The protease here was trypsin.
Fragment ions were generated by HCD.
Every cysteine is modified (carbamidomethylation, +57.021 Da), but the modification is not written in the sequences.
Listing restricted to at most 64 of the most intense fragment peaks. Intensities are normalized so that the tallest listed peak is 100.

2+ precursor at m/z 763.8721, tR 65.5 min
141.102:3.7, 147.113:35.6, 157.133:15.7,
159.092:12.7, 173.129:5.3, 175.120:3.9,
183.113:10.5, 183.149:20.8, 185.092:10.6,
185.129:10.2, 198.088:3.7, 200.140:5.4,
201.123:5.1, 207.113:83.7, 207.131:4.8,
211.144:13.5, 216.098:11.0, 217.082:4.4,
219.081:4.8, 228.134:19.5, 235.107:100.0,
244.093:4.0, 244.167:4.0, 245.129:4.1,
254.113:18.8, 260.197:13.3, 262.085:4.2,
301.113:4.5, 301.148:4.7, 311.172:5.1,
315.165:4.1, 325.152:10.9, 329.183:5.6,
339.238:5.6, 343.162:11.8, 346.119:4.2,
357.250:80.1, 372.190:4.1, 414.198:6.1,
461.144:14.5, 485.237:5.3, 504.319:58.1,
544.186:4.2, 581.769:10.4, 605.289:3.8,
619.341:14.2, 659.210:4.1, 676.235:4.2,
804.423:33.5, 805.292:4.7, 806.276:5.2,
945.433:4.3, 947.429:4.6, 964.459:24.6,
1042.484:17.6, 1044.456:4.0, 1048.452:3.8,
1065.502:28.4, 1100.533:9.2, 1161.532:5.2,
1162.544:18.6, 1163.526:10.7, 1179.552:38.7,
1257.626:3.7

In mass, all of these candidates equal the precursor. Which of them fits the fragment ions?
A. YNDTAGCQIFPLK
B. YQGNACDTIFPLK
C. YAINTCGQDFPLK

C
Match counts for b and y ions: 4 for A, 4 for B and 10 for C.

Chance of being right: 0.99
Identified fragments:
147.113,y1
157.133,internal-AI-CO
183.149,internal-PL-CO
185.129,internal-AI
198.088,internal-NT-H2O
200.140,internal-IN-CO
207.113,a2
211.144,internal-PL
216.098,internal-NT
228.134,internal-IN
235.107,b2
244.093,internal-QD
245.129,internal-FP
260.197,y2
262.085,internal-TC
301.113,internal-GQD
311.172,internal-INT-H2O
329.183,internal-INT
339.238,y3-H2O
346.119,internal-CGQ
357.250,y3
461.144,internal-CGQD
504.319,y4
581.769,y10-NH3 2+
619.341,y5
804.423,y7
947.429,y8-NH3
964.459,y8
1065.502,y9
1161.532,y10-H2O
1179.552,y10